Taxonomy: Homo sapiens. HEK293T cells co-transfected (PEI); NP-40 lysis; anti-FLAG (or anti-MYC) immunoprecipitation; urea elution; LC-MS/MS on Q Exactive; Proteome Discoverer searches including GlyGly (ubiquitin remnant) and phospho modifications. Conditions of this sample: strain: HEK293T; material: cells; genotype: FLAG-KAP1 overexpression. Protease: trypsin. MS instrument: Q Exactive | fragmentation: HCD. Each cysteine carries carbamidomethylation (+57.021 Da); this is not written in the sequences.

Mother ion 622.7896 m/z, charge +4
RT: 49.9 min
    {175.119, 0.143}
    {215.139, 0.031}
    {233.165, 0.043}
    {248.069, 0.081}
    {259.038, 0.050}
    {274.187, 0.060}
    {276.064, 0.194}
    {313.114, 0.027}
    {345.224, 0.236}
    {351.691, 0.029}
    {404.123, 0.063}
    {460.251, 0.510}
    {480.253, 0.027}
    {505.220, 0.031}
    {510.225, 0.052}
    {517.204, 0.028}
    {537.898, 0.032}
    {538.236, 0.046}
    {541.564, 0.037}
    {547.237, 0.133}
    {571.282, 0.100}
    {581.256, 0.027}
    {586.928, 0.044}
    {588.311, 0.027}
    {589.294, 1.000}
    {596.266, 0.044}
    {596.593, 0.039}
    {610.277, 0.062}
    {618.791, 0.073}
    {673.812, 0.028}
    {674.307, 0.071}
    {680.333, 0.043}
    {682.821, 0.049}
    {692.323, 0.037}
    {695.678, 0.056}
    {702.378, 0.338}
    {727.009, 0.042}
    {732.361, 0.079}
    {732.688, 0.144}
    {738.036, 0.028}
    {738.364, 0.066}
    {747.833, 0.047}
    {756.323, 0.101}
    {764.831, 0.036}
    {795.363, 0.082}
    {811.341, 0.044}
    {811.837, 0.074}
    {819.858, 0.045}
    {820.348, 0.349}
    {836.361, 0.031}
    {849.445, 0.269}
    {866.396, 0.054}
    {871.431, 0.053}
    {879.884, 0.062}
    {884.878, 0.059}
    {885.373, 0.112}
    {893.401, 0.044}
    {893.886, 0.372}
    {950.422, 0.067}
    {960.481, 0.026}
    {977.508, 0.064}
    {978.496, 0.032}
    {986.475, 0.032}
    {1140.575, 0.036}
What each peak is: 175.119 y1, 274.187 y2, 345.224 y3, 460.251 y4, 589.294 y5, 702.378 y6, 351.691 y6 2+, 849.445 y7, 977.508 y8, 1140.575 y9, 986.475 y16 2+, 695.678 y17 3+, 738.364 y18 3+, 276.064 b2, 404.123 b3, 517.204 b4, 756.323 b12 2+, 820.348 b13 2+, 547.237 b13 3+, 893.886 b14 2+, 596.266 b14 3+, 950.422 b15 2+, 571.282 y5-H2O, 960.481 y8-NH3, 480.253 y8-H2O 2+, 811.341 b13-H2O 2+, 811.837 b13-NH3 2+, 884.878 b14-H2O 2+, 885.373 b14-NH3 2+, 248.069 a2
Suggested sequence: DCQLN(deam)AHKDHQYQFLEDAVR
P(correct): 0.55
Other candidates: DCQLNAHKDHQ(deam)YQFLEDAVR, 0.35
Protein: Transcription intermediary factor 1-beta (TRIM28, Q13263)
Position in protein: 231-250
Protein's organism: Homo sapiens
Observed mass: 2487.129 Da